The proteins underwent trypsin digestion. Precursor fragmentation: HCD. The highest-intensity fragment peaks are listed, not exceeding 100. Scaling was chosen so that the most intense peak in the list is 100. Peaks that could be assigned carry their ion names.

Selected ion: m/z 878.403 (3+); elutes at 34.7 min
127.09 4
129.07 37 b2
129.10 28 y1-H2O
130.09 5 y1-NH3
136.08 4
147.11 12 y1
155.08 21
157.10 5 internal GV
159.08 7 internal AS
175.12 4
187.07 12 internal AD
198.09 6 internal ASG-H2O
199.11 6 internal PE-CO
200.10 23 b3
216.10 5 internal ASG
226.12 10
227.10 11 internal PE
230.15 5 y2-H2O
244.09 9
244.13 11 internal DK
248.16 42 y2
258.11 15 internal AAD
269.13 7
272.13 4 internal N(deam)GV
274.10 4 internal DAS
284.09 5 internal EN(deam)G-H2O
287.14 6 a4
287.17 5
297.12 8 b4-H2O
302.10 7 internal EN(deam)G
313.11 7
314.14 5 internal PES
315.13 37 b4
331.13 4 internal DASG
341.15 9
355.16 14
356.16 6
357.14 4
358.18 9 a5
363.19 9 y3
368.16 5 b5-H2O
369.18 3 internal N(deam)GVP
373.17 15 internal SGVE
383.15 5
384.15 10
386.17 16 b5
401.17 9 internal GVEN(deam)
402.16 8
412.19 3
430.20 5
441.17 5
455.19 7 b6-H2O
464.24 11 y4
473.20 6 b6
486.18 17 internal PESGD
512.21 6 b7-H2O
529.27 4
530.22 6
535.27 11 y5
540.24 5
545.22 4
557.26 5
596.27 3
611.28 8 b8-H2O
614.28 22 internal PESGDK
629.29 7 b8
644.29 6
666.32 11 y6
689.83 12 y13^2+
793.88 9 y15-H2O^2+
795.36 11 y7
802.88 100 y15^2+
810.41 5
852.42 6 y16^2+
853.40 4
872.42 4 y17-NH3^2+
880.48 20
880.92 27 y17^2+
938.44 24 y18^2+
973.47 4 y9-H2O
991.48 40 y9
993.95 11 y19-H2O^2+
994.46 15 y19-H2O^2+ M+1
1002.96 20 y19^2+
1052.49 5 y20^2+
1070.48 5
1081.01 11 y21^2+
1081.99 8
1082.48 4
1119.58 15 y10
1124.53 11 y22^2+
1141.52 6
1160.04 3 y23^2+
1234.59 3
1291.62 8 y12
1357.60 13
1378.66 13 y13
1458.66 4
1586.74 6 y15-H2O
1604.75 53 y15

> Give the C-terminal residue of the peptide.
Residue: lysine (K).

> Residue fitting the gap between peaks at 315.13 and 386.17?
The observed gap, 71.04, agrees with the residue mass of alanine (A), 71.04.

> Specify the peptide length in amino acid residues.
Residue count: 27.

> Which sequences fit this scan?
GAADASGVEN(deam)GVPESGDKPVEMATDTK
Est. probability: 99%
Other candidates: n/a